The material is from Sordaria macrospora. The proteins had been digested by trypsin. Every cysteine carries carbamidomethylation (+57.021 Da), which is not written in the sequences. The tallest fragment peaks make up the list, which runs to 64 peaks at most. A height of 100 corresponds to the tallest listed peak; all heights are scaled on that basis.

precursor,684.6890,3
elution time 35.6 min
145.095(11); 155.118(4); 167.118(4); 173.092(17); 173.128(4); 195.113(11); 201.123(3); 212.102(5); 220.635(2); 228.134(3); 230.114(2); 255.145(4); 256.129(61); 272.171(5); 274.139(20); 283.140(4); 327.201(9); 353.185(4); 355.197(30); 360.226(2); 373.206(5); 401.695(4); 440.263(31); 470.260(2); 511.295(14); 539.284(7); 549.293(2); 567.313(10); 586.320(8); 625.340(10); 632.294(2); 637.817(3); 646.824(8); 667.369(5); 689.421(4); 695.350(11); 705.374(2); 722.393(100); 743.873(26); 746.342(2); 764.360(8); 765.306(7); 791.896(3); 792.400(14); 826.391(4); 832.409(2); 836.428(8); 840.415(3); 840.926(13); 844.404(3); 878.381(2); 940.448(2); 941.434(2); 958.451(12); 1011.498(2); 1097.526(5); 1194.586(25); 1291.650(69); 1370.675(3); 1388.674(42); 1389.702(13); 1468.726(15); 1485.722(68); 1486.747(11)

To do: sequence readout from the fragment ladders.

The precursor at m/z 684.6890, charge 3+, has a neutral mass of 2051.045 Da.

y ions read from the C-terminal end; the starting point is water plus a proton (19.018):
y2 272.171: +253.153 = possibly P + R (order not shown)
y4 440.263: +168.092 = possibly A + P (order not shown)
y5 511.295: +71.032 = A
y6 625.340: +114.045 = N
y7 722.393: +97.053 = P
y8 836.428: +114.035 = N
y? 1097.526: +261.098 = possibly C(+57.02) + T, or F + N, or M(+15.99) + N (order not shown)
y? 1194.586: +97.060 = P
y? 1291.650: +97.064 = P
Delta mass, final y ion to intact peptide (MH+): 760.40 = a gap, not read here

Reading the b ions from the N-terminus, with a proton (1.007) as the start:
b2 173.092: +172.085 = possibly A + T (order not shown)
b3 274.139: +101.047 = T
b4 373.206: +99.067 = V
b5 470.260: +97.054 = P
b6 567.313: +97.053 = P

b 567.313 plus y 1291.650 differs from the neutral mass plus two protons by 194.10 = possibly G + H, or P + P (order not shown)

That gives [172.085 Da]TVPP[194.10 Da]PP[261.098 Da]NPNA[168.092 Da][253.153 Da]; these steps do not settle the rest.

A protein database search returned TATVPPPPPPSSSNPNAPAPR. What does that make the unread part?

172.085 Da is TA, whose residues add up to 172.085.
194.10 Da is PP, whose residues add up to 194.106.
261.098 Da is SSS, whose residues add up to 261.096.
168.092 Da is PA, whose residues add up to 168.090.
253.153 Da is PR, whose residues add up to 253.154.
Calculated mass 2051.044 Da; observed 2051.045 Da.

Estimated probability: 0.99
Matched peaks:
y_7+: 722.393
y_13+: 1291.650
y_15+: 1485.722
b_3-H2O+: 256.129
y_14+: 1388.674
y_4+: 440.263
b_4-H2O+: 355.197
y_12+: 1194.586
b_3+: 274.139
b_2+: 173.092
y_15-NH3+: 1468.726
y_5+: 511.295
int(PP): 195.113
a_2+: 145.095
b_6+: 567.313
y_6+: 625.340
y_8+: 836.428
int(NP): 212.102
y_2+: 272.171
y_11+: 1097.526
b_4+: 373.206
int(PNA): 283.140
y_7-NH3++: 353.185
int(TV-CO): 173.128
int(PP-CO): 167.118
y_2-NH3+: 255.145
y_14-H2O+: 1370.675
int(TV): 201.123
y_16++: 791.896
y_17++: 840.415
y_13-NH3++: 637.817
y_7-NH3+: 705.374
b_6-H2O+: 549.293
y_4++: 220.635
b_5+: 470.260